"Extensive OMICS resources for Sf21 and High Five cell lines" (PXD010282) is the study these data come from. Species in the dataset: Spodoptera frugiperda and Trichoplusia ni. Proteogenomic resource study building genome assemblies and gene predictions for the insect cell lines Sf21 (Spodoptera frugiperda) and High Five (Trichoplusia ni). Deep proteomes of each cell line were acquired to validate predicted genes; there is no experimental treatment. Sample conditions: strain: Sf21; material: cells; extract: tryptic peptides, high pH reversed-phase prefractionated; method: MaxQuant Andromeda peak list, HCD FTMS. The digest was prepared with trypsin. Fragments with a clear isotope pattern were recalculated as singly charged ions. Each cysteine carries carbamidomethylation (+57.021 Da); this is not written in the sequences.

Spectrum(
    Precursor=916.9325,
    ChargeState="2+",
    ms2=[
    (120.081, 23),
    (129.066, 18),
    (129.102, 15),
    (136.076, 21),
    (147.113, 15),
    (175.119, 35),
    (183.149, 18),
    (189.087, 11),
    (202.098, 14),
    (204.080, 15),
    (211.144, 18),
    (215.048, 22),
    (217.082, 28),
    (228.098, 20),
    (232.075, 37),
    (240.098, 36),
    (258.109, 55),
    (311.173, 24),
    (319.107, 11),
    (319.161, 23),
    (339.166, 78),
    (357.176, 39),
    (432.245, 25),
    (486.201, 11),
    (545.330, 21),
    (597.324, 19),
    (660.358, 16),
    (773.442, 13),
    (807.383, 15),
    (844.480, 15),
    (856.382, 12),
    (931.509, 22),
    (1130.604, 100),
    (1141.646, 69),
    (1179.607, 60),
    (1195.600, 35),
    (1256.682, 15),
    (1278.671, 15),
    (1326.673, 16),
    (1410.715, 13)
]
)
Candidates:
1) ACSEEDPLSALDILGDK (prob. 99%)
Modified residues: only the fixed ones; Elemental formula: C76H125N19O31S; Calculated monoisotopic mass: 1831.8510 Da; Mass error: -0.3 ppm; Neutral mass: 1831.850 Da
Assignments:
- 1141.646: y11
- 232.075: b2
- 432.245: y4
- 319.161: y3
- 931.509: y9
- 545.330: y5
- 597.324: int(PLSALD)
- 660.358: y6
- 147.113: y1
- 129.102: y1-H2O
- 844.480: y8
- 204.080: a2
- 1256.682: y12
- 773.442: y7
- 319.107: b3